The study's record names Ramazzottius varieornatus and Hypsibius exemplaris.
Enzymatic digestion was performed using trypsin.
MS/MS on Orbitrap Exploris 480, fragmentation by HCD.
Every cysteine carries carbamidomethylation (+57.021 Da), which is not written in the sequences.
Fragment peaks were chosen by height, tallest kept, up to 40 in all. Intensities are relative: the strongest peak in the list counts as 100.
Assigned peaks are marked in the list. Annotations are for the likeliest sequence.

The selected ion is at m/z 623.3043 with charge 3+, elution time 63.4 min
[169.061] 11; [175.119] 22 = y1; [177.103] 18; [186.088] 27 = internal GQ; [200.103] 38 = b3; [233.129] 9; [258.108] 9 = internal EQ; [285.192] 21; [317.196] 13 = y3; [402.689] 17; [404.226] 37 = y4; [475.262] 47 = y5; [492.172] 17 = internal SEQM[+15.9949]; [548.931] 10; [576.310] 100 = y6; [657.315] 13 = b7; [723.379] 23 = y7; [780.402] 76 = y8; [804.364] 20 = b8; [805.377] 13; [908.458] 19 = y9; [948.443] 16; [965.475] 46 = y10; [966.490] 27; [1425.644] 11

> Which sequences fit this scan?
1. AAGLSEQM[+15.9949]VGQGFTASAAR (0.99)

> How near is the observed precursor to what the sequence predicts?
Error +0.9 ppm vs. calculated m/z 623.3037.